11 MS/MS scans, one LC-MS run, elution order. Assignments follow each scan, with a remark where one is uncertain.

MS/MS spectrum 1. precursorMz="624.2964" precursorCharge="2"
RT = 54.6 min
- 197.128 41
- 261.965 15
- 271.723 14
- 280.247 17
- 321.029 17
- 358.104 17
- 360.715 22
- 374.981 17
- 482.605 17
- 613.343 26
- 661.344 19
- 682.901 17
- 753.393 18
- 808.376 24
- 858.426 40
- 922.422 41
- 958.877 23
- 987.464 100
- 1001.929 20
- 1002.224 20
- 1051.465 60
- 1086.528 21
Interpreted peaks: 197.128 b2, 661.344 y6, 808.376 y7, 858.426 y8-CH4SO, 922.422 y8, 987.464 y9-CH4SO, 1051.465 y9, 1086.528 y10-CH4SO
Suggested sequence: PVENM(+15.99)GAQMVR
P(correct): 85%
Chemical formula: C50H86N16O17S2; Order not shown by the fragments: P1-V2, G6-R11

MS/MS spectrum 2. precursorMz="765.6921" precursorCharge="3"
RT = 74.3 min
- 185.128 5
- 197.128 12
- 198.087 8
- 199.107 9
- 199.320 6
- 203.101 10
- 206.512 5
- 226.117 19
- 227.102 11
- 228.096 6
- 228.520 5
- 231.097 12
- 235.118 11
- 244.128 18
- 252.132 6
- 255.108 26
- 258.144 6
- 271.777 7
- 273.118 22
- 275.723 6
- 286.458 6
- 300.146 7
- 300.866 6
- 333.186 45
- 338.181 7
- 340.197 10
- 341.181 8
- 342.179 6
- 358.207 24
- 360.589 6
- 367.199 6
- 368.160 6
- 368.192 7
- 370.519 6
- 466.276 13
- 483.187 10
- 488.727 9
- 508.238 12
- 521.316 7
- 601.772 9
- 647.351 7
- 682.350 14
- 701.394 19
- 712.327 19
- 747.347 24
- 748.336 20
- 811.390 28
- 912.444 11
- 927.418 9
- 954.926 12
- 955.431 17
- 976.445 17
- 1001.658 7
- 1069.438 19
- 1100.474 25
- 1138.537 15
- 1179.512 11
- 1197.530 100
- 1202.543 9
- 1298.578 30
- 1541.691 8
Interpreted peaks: 198.087 b3-H2O, 255.108 b4-H2O, 258.144 internal-SGI, 273.118 b4, 368.160 internal-GFY, 368.192 b5-H2O, 466.276 y3, 483.187 internal-GFYD, 508.238 internal-YDKT, 682.350 y5, 811.390 y6, 954.926 y16++, 955.431 y16++ M+1, 1100.474 y9, 1179.512 y10-H2O, 1197.530 y10, 1298.578 y11, 1541.691 y13
Suggested sequence: AGSGIGFYDKTPSSDESEYRK selected as M+1
P(correct): 90%
Chemical formula: C99H148N26O37; Order not shown by the fragments: A1-G4, G6-Y8, D9-K10, S13-D15, S17-E18, Y19-K21

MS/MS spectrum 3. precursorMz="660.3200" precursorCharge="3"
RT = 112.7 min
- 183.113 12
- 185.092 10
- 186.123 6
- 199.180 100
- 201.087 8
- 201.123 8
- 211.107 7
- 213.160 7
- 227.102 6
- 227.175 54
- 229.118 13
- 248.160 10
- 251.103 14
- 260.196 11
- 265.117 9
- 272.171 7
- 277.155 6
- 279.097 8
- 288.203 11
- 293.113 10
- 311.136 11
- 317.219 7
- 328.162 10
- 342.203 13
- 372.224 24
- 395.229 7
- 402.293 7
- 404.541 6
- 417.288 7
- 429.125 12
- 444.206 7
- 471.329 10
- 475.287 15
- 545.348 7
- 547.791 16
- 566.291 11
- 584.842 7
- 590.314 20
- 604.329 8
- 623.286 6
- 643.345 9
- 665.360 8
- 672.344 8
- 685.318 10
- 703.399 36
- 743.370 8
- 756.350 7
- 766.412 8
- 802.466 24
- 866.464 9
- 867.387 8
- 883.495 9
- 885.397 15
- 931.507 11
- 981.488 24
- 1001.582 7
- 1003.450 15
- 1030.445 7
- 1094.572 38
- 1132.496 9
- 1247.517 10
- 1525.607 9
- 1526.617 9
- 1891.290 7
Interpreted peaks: 199.180 a2, 227.175 b2, 328.162 y5-NH3++, 342.203 internal-LLD, 372.224 y3, 672.344 y5, 867.387 y14-H2O++, 1003.450 y8, 1132.496 y9, 1247.517 y10, 1525.607 y12, 1526.617 y12 M+1
Suggested sequence: IILLDYDESEDYHPQK selected as M+1
P(correct): 90%
Chemical formula: C89H132N20O31; Order not shown by the fragments: D5-Y6, S9-D11, Y12-H13, P14-K16

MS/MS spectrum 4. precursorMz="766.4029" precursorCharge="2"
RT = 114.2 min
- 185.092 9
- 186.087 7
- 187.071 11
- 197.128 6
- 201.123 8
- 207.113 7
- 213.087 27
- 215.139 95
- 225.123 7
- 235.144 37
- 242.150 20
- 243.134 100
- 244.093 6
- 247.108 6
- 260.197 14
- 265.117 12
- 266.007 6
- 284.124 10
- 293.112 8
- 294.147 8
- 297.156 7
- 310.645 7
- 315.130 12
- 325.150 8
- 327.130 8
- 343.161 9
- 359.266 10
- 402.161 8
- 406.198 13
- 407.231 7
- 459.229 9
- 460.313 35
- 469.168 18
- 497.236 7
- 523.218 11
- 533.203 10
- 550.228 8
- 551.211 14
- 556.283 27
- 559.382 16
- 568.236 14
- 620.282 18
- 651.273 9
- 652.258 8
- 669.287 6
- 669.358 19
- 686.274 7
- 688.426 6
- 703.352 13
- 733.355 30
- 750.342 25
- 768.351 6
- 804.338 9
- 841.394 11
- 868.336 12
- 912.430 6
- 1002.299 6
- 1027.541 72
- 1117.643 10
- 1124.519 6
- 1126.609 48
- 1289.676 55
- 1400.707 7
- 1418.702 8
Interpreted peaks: 201.123 internal-VT, 215.139 a2, 225.123 b2-H2O, 243.134 b2, 260.197 y2, 265.117 internal-EY-CO, 293.112 internal-EY, 359.266 y3, 406.198 b3, 460.313 y4, 559.382 y5, 688.426 y6, 1027.541 y10, 1126.609 y11, 1289.676 y12, 1400.707 y13-H2O, 1418.702 y13
Suggested sequence: IEYVNGAN(-17.03)EVTVLK
P(correct): 35%
Next best: IEYVN(-17.03)GANEVTVLK, 35%
These differ only in where the modification sits.

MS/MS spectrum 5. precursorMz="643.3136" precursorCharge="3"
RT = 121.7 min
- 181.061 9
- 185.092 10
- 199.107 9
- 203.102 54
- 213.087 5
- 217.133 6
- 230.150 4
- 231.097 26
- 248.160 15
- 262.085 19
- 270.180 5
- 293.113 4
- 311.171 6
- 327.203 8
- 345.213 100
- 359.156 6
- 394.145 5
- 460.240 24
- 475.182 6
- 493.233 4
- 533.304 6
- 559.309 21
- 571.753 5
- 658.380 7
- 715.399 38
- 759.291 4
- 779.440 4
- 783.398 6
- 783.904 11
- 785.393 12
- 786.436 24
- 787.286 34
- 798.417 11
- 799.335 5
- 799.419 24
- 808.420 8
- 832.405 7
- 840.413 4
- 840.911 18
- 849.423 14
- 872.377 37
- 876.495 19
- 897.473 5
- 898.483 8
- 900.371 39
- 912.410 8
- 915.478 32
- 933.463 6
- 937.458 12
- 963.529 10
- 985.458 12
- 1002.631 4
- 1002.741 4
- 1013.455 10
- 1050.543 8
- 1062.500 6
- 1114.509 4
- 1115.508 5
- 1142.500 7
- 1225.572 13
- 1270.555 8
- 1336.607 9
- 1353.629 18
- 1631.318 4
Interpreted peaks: 199.107 internal-PT, 203.102 a2, 213.087 b2-H2O, 230.150 y2-H2O, 231.097 b2, 248.160 y2, 327.203 y3-H2O, 345.213 y3, 359.156 b3, 460.240 y4, 559.309 y5, 658.380 y6, 715.399 y7, 759.291 a6, 785.393 y14++, 786.436 y8, 787.286 b6, 840.413 y15-H2O++, 840.911 y15-NH3++, 849.423 y15++, 872.377 a7, 897.473 y9-H2O, 900.371 b7, 915.478 y9, 985.458 a8, 1013.455 b8, 1114.509 a9, 1115.508 a9 M+1, 1142.500 b9, 1270.555 b11
Suggested sequence: TEQYENLIEAGVVDPTK + a sodium ion in place of a proton (+21.982 Da) (site open)
P(correct): 90%

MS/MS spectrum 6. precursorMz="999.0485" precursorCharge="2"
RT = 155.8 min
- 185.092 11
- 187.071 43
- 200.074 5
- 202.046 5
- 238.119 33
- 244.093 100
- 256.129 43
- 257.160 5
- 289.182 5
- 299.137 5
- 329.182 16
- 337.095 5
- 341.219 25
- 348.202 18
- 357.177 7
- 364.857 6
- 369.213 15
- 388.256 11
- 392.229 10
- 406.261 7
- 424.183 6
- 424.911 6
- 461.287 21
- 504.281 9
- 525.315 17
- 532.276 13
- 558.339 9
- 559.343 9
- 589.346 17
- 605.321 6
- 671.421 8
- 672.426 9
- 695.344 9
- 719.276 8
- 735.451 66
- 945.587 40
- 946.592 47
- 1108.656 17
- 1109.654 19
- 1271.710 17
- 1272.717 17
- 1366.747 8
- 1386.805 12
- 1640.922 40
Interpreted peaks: 187.071 b2, 238.119 internal-PSA-H2O, 244.093 b3, 256.129 internal-PSA, 257.160 y2-H2O, 329.182 a4, 348.202 internal-PLH, 357.177 b4, 369.213 internal-IPSA, 388.256 y3, 424.183 internal-YYP, 461.287 internal-IPLH, 525.315 y4, 532.276 internal-PSAIY, 558.339 internal-PIPLH, 559.343 internal-PIPLH M+1, 589.346 internal-PLHLQ, 671.421 internal-PIPLHL, 672.426 internal-PIPLHL M+1, 695.344 internal-PSAIYY, 735.451 y6, 945.587 y8, 946.592 y8 M+1, 1108.656 y9, 1109.654 y9 M+1, 1271.710 y10, 1272.717 y10 M+1
Suggested sequence: DAGIPSAIYYPIPLHLQK selected as M+1
P(correct): 99%
Chemical formula: C95H146N22O25; Order not shown by the fragments: D1-A2, P5-I8, P11-I12, P13-L14, L16-K18

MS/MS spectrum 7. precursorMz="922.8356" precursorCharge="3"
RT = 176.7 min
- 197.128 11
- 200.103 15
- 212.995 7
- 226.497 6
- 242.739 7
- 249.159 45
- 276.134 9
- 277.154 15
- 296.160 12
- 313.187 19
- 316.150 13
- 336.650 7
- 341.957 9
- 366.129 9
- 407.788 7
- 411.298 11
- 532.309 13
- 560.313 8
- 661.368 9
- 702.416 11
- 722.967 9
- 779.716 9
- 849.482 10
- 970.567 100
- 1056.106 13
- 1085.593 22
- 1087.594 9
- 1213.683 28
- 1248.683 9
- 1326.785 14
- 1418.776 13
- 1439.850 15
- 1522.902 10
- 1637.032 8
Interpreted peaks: 197.128 internal-PV, 200.103 internal-QA, 249.159 a2, 276.134 internal-FQ, 277.154 b2, 313.187 internal-AQI, 316.150 internal-SDL, 366.129 internal-YSD, 560.313 y5, 661.368 y6, 970.567 y9, 1085.593 y10, 1087.594 y19++, 1213.683 y11, 1326.785 y12, 1439.850 y13
Suggested sequence: LYSDLFQAQIM(+15.99)LLKDPVLTGNITR selected as M+1
P(correct): 90%
Chemical formula: C125H205N31O37S; Order not shown by the fragments: L1-Y2, S3-L5, F6-M11, P16-L18, G20-R24

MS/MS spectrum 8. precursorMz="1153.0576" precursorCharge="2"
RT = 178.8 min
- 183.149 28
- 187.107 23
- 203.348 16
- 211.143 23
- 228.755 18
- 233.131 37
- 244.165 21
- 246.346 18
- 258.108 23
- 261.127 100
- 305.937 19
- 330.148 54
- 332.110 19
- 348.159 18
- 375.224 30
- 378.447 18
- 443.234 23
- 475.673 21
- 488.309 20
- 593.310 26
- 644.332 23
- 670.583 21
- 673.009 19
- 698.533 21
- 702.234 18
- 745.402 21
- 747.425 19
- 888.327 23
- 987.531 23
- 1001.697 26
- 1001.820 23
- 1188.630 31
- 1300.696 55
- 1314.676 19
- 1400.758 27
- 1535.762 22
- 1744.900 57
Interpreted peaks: 187.107 b2, 375.224 y3, 488.309 y4, 745.402 y6, 888.327 b9-NH3, 987.531 y8, 1300.696 y11
Suggested sequence: SVDDTNSDAVLAELEQEILDK selected as M+1
P(correct): 85%
Chemical formula: C96H158N24O41; Order not shown by the fragments: S1-V2, D3-V10, L11-E13, L14-E15, Q16-E17, L19-K21

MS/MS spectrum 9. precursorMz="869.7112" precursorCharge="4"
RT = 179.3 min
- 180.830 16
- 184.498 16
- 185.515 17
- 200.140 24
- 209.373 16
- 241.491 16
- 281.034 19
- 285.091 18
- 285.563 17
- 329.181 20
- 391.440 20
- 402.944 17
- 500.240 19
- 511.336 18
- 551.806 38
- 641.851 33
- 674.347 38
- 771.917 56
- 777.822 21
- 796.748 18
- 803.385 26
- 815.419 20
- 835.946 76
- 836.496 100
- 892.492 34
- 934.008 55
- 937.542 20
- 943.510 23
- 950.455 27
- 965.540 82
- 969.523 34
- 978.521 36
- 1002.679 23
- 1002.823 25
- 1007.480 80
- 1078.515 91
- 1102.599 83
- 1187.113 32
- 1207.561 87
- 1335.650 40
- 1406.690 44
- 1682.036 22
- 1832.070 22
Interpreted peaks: 200.140 internal-AK, 329.181 internal-AKE, 511.336 b4, 551.806 b9++, 641.851 b11-H2O++, 674.347 y6, 771.917 b13++, 803.385 y7, 835.946 b14++, 836.496 b7, 892.492 b15++, 934.008 b16-H2O++, 937.542 a8, 950.455 y8, 965.540 b8, 969.523 b17-H2O++, 978.521 b17++, 1007.480 y9, 1078.515 y10, 1102.599 b9, 1187.113 y22++, 1207.561 y11, 1335.650 y12, 1406.690 y13
Suggested sequence: RIQIPLDEHPTIEQLTALAKEAGFEGEIAER selected as M+1
P(correct): 99%
Chemical formula: C153H248N42O50; Order not shown by the fragments: R1-I4, P5-D7, P10-E13, T16-A17, G26-R31

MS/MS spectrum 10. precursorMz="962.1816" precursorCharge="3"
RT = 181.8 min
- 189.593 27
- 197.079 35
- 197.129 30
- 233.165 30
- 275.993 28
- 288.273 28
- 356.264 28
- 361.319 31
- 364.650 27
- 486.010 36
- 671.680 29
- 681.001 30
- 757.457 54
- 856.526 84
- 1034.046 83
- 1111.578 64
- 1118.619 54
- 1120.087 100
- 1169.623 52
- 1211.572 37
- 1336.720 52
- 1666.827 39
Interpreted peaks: no ion series assigned
Suggested sequence: no confident match

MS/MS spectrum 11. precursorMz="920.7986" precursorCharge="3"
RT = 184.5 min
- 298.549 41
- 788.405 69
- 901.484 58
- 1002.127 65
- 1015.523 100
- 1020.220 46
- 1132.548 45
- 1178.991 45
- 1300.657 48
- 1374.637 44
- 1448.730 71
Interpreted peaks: 788.405 y6, 901.484 y7, 1015.523 y8, 1300.657 y11
Suggested sequence: VAENLWGQEVSVFGDLNLNWDVVR selected as M+1
P(correct): 60%

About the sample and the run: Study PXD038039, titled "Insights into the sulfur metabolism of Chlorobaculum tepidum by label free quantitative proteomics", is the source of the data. The sample under study is from Chlorobaculum tepidum TLS. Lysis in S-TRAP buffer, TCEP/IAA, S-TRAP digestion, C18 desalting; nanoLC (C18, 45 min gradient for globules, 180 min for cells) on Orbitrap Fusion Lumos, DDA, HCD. The proteins were cleaved with trypsin. Note that fragmentation was by HCD.